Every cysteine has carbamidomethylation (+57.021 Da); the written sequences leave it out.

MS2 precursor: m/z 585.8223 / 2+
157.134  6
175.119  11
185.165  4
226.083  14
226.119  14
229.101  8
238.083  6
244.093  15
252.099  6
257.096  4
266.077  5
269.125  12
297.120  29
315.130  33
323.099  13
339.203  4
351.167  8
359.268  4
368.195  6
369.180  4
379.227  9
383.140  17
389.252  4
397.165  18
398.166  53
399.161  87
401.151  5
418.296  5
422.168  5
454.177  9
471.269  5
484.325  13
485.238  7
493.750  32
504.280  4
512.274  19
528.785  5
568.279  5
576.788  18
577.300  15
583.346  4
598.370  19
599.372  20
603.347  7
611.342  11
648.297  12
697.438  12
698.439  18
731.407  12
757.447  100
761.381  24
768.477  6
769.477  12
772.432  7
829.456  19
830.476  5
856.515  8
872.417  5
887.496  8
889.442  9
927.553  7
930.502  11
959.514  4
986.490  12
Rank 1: ENAVPTAELVK
Confidence: very likely, 90%
Modified residues: none
Precursor error: +0.7 ppm
Bonds covered: 4 of 10
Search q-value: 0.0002
Protein match: Threonine--tRNA ligase (thrS, P9WFT5)
Residues: 677-687
Species: Mycobacterium tuberculosis
Observed mass: 1169.630 Da
Peak annotations: {"b2-H2O": 226.083, "b2": 244.093, "b3-H2O": 297.120, "b3": 315.130, "y3": 359.268, "y7^2": 379.227, "internal PTAEL": 512.274, "internal PTAELV": 611.342, "y7": 757.447, "y8": 856.515, "y9": 927.553}
Another precursor seems to contribute: ALPQLTDEQR (2+), giving y1 175.119, y5 648.297, y6 761.381, y7 889.442, y8 986.490

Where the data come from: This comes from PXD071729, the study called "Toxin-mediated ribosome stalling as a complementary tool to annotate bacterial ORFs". Species: Mycobacterium tuberculosis H37Rv. Proteolytic enzyme: trypsin. The experiment used Orbitrap Eclipse as its mass spectrometer.